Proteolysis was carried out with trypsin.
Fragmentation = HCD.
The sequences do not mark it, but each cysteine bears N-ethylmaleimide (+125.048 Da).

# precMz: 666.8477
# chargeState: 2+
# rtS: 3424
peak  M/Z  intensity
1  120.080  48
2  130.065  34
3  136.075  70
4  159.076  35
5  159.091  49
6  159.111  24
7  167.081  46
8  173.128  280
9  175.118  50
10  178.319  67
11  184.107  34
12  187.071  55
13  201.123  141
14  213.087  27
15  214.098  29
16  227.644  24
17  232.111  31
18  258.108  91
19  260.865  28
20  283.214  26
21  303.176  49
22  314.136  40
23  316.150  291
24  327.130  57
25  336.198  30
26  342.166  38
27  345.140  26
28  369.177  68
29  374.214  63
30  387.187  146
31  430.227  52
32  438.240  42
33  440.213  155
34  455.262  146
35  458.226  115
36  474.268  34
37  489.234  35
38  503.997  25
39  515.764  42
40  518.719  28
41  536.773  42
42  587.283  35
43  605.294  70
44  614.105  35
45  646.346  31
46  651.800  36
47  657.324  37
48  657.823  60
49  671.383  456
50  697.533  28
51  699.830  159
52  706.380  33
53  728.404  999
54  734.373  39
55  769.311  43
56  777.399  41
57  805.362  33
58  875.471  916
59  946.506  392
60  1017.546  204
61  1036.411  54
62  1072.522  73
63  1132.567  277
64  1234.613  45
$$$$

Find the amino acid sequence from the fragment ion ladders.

A neutral mass of 1331.681 Da follows from the precursor at m/z 666.8477 with charge 2+.

y ladder, read from the C-terminal end, beginning with water plus a proton (19.018):
y1 175.118: +156.100 = R
y2 303.176: +128.058 = Q
y3 374.214: +71.038 = A
y? 671.383: +297.169 = residues not identified by this step
y? 728.404: +57.021 = G
y? 875.471: +147.067 = F
y? 946.506: +71.035 = A
y? 1017.546: +71.040 = A
y? 1132.567: +115.021 = D
What is left from the last y ion to MH+: 200.12 = a gap consistent with L/I + S, or T + V

b series, N-terminal end first, starting from the mass of a proton (1.007):
b2 201.123: +200.116 = a gap consistent with L/I + S, or T + V
b3 316.150: +115.027 = D
b4 387.187: +71.037 = A
b5 458.226: +71.039 = A
b6 605.294: +147.068 = F

Result: <gap 200.116>DAAFG<gap 297.169>AQR, incomplete where a mass is shown.

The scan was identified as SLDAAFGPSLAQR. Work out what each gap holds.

200.116: SL, 200.116 by calculation
297.169: PSL, 297.169 by calculation
Its calculated mass is 1331.683 Da, and the precursor gives 1331.681.

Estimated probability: 0.99
Explained peaks:
| m/z | ion |
|---|---|
| 120.080 | immonium F |
| 159.076 | int(DA-CO) |
| 173.128 | a2+ |
| 175.118 | y1+ |
| 187.071 | int(DA) |
| 201.123 | b2+ |
| 258.108 | int(DAA) |
| 303.176 | y2+ |
| 316.150 | b3+ |
| 336.198 | y6++ |
| 369.177 | b4-H2O+ |
| 374.214 | y3+ |
| 387.187 | b4+ |
| 430.227 | a5+ |
| 438.240 | y8++ |
| 440.213 | b5-H2O+ |
| 458.226 | b5+ |
| 587.283 | b6-H2O+ |
| 605.294 | b6+ |
| 671.383 | y6+ |
| 728.404 | y7+ |
| 875.471 | y8+ |
| 946.506 | y9+ |
| 1017.546 | y10+ |
| 1132.567 | y11+ |